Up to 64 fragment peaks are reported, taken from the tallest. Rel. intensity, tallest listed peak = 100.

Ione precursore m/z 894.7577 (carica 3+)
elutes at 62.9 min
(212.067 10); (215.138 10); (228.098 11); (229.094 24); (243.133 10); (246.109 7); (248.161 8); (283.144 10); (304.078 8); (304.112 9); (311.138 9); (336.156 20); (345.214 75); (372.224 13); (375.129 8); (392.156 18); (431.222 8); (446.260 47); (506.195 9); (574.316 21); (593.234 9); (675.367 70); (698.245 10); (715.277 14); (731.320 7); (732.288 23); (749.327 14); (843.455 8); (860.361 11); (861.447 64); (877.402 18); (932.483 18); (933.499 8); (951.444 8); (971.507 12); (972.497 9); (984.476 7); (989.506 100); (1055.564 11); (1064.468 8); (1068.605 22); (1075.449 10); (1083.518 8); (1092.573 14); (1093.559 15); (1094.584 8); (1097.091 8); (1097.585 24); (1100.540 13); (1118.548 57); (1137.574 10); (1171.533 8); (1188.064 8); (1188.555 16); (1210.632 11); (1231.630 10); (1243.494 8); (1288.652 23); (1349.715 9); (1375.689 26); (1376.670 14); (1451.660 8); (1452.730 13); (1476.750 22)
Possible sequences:
- NNYNSGVGADTITSGLEGAWTQTPTK, 0.99
Formula: C114H176N32O43
Precursor error: -2.1 ppm
Matched intensity: 67%
Cleavages seen: 18 of 25
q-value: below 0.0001
Residues the ladder does not order: G6-V7, G8-I12, T25-K26
Assigned peaks:
b2-NH3: 212.067
TI internal: 215.138
TSG-H2O internal: 228.098
b2: 229.094
LE internal: 243.133
TSG internal: 246.109
y2: 248.161
y3: 345.214
b3-NH3: 375.129
b3: 392.156
y7²⁺: 431.222
y4: 446.260
b4: 506.195
y5: 574.316
b5: 593.234
y6: 675.367
b7-H2O: 731.320
b7-NH3: 732.288
b7: 749.327
b9-NH3: 860.361
y7: 861.447
y8: 932.483
y9-H2O: 971.507
y9: 989.506
b11-H2O: 1075.449
y10-H2O: 1100.540
y10: 1118.548
y11: 1231.630
y12: 1288.652
y13: 1375.689
y14: 1476.750

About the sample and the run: Sampled organism(s): Maribacter sp. MAR_2009_72. For digestion, trypsin was used. These are HCD spectra acquired on Q Exactive HF.